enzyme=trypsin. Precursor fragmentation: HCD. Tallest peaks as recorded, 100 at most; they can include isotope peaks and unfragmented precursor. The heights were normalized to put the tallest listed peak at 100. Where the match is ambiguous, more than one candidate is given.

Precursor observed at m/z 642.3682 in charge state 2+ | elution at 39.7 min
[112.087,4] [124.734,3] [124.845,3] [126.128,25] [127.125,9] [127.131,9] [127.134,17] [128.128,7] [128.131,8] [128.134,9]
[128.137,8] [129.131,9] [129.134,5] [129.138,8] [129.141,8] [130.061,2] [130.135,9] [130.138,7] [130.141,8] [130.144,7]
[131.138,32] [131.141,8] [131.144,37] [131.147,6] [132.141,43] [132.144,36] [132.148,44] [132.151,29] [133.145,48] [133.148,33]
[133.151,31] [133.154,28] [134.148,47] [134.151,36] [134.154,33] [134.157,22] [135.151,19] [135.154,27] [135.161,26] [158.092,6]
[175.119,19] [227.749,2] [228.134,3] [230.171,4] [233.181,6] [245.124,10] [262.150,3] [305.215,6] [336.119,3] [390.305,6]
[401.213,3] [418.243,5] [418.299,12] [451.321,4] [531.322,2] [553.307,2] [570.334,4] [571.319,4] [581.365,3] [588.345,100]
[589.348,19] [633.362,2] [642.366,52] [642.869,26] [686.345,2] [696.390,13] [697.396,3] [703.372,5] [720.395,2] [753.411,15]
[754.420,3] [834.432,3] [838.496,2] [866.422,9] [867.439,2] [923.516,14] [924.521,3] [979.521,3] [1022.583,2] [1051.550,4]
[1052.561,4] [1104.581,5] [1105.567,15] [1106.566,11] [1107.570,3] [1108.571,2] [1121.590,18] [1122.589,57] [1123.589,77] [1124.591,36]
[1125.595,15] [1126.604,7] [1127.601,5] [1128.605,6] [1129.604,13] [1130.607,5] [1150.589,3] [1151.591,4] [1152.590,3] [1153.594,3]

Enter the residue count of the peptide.
Residue count: 9.

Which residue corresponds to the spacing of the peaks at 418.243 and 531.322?
The peaks are 113.079 apart, matching leucine or isoleucine (L/I) with residue mass 113.084.

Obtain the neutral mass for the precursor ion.
A neutral mass of 1282.722 Da follows from (m/z − 1.00728) × 2.

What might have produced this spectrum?
[TMTpro]-IYN[Deamidated]GIGVSR (secure)

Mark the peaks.
112.087 -> Imm-R-NH3 | 126.128 -> reporter ion | 127.125 -> reporter ion | 127.131 -> reporter ion | 127.134 -> reporter ion | 128.128 -> reporter ion | 128.131 -> reporter ion | 128.134 -> reporter ion | 128.137 -> reporter ion | 129.131 -> reporter ion | 129.134 -> reporter ion | 129.138 -> reporter ion | 129.141 -> reporter ion | 130.135 -> reporter ion | 130.138 -> reporter ion | 130.141 -> reporter ion | 130.144 -> reporter ion | 131.138 -> reporter ion | 131.141 -> reporter ion | 131.144 -> reporter ion | 131.147 -> reporter ion | 132.141 -> reporter ion | 132.144 -> reporter ion | 132.148 -> reporter ion | 132.151 -> reporter ion | 133.145 -> reporter ion | 133.148 -> reporter ion | 133.151 -> reporter ion | 133.154 -> reporter ion | 134.148 -> reporter ion | 134.151 -> reporter ion | 134.154 -> reporter ion | 134.157 -> reporter ion | 135.151 -> reporter ion | 135.154 -> reporter ion | 135.161 -> reporter ion | 158.092 -> y_1-NH3+ | 175.119 -> y_1+ | 228.134 -> internal-GIG | 245.124 -> y_2-NH3+ | 262.150 -> y_2+ | 305.215 -> tag ion | 336.119 -> internal-YN[Deamidated]G | 390.305 -> a_1+ | 401.213 -> y_4-NH3+ | 418.243 -> y_4+ | 418.299 -> b_1+ | 531.322 -> y_5+ | 570.334 -> y_6-H2O+ | 571.319 -> y_6-NH3+ | 581.365 -> b_2+ | 588.345 -> y_6+ | 589.348 -> y_6+ 13C | 633.362 -> parent-H2O++ | 642.366 -> parent++ | 642.869 -> parent++ 13C | 686.345 -> y_7-NH3+ | 696.390 -> b_3+ | 697.396 -> b_3+ 13C | 703.372 -> y_7+ | 753.411 -> b_4+ | 754.420 -> b_4+ 13C | 923.516 -> b_6+ | 924.521 -> b_6+ 13C | 1022.583 -> b_7+

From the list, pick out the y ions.
y1, y2, y4, y5, y6 and y7.

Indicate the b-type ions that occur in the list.
b1, b2, b3, b4, b6 and b7.

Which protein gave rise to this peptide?
Discoidin, CUB and LCCL domain-containing protein 2 (DCBLD2, Q96PD2), residues 133 to 141.

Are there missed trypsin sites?
No, none.